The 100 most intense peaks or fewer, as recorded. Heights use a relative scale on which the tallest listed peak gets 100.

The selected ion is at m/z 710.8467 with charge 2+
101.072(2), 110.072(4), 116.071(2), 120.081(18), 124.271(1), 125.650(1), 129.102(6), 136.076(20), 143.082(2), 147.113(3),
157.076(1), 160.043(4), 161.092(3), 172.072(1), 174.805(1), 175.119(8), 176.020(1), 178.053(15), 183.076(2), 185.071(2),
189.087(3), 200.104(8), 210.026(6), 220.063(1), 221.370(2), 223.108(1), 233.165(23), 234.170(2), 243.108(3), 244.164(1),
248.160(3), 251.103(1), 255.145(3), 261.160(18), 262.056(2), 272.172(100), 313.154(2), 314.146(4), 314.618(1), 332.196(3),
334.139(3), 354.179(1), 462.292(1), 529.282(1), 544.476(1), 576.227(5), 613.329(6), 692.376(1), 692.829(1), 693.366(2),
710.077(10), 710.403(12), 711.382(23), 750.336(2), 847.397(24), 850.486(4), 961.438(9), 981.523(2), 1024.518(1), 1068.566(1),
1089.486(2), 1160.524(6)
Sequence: FLAQNPSEFDPR [99%]
Modifications: none | Formula: C64H93N17O20 | Monoisotopic mass: 1419.6783 Da | Precursor error: +0.4 ppm | Backbone bonds with an ion: 7 of 11 | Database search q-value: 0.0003 | Residues the ladder does not order: F1-L2, S7-D10
Interpreted peaks: 175.119 y1, 272.172 y2, 750.336 y6, 847.397 y7, 961.438 y8, 1089.486 y9, 1160.524 y10, 261.160 b2, 332.196 b3, 255.145 y2-NH3, 233.165 a2, 200.104 AQ internal, 243.108 QN internal, 314.146 AQN internal, 576.227 PSEFD internal, 101.072 Imm-Q, 120.081 Imm-F, 234.170 a2 iso1

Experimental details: The proteins underwent trypsin digestion. The mass spectrometer used for acquisition was Orbitrap Fusion. The peak lists were processed by MaxQuant, which moves fragments of known charge to their 1+ m/z.